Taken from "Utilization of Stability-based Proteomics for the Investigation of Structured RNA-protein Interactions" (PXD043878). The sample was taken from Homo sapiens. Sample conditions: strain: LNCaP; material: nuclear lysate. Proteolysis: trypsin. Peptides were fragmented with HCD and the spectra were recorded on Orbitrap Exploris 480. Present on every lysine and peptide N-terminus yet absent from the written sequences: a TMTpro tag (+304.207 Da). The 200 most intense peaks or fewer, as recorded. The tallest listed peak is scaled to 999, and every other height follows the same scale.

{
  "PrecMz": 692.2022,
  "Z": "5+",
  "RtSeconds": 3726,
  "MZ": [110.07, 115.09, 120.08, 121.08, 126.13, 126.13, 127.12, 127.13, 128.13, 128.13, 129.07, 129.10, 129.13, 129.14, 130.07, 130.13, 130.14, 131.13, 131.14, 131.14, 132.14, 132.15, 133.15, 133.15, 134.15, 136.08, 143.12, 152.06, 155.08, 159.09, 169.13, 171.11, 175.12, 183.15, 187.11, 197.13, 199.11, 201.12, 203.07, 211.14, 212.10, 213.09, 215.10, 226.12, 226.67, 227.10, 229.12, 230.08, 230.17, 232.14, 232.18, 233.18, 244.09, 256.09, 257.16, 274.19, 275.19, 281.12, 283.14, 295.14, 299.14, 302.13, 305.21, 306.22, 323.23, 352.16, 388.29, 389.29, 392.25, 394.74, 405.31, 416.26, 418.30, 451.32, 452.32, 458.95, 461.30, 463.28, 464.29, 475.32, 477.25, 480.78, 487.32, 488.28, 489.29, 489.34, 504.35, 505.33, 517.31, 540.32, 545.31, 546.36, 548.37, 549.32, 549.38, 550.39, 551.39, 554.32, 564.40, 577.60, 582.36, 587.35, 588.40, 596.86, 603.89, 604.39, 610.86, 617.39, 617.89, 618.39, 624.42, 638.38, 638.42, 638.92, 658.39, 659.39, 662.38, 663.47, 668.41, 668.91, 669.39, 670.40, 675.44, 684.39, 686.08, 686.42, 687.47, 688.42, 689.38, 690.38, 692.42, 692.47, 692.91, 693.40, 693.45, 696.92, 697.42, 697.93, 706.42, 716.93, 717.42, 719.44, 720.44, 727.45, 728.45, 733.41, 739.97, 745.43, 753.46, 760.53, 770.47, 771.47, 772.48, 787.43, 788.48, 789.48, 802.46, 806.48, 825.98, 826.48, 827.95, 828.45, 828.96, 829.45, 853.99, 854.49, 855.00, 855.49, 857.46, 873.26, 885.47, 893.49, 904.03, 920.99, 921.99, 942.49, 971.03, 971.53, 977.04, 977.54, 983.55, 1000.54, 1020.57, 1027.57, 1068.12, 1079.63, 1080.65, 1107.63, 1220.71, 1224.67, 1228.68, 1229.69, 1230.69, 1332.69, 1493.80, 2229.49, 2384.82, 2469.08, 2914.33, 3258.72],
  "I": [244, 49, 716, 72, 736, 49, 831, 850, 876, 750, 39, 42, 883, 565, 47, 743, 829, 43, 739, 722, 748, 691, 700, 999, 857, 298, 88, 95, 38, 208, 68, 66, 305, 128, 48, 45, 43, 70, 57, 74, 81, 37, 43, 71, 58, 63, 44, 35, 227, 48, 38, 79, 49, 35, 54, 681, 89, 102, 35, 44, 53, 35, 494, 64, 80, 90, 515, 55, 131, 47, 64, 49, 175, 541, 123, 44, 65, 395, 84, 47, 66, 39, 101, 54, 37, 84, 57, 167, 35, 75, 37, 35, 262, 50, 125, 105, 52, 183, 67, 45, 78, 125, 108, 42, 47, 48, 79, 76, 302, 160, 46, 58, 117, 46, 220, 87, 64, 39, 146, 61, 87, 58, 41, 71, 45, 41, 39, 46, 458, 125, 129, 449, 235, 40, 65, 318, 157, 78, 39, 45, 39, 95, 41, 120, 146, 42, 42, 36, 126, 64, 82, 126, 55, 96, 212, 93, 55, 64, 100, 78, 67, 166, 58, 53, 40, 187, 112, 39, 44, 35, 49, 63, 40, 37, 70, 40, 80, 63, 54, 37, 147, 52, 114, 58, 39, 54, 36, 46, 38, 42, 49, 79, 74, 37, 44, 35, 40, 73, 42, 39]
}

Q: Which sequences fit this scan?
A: {"SAPELKTGISDVFAKNDLAVVDVR": "99%"}

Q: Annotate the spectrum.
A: y1 = 175.12, y2 = 274.19, y4 = 488.28, y5 = 587.35, y6 = 658.39, y7 = 771.47, y9 = 1000.54, y10²⁺ = 716.93, y12²⁺ = 825.98, b1 = 392.25, b2 = 463.28, b4 = 689.38, b5 = 802.46, b6²⁺ = 617.89, b7²⁺ = 668.41, b8²⁺ = 696.92, b9²⁺ = 753.46, b11²⁺ = 854.49, b12²⁺ = 904.03, y2-NH3 = 257.16, b15-NH3²⁺ = 1220.71, internal SDV = 302.13, internal AKN = 618.39, internal KND = 662.38, internal ELK = 675.44, internal AKND = 733.41, imm F = 120.08, intact tag = 305.21, reporter = 126.13, reporter = 126.13, reporter = 127.12, reporter = 127.13, reporter = 128.13, reporter = 128.13, reporter = 129.13, reporter = 129.14, reporter = 130.13, reporter = 130.14, reporter = 131.13, reporter = 131.14, reporter = 131.14, reporter = 132.14, reporter = 132.15, reporter = 133.15, reporter = 133.15, reporter = 134.15, imm F M+1 = 121.08, y2 M+1 = 275.19, intact tag M+1 = 306.22, b2 M+1 = 464.29, y4 M+1 = 489.29, y6 M+1 = 659.39, b7²⁺ M+1 = 668.91, b4 M+1 = 690.38, b8²⁺ M+1 = 697.42, b8²⁺ M+2 = 697.93, y10²⁺ M+1 = 717.42, y7 M+1 = 772.48, y12²⁺ M+1 = 826.48, b11²⁺ M+1 = 855.00, b11²⁺ M+2 = 855.49

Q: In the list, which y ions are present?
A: y1, y2, y4, y5, y6, y7, y9, y10 and y12.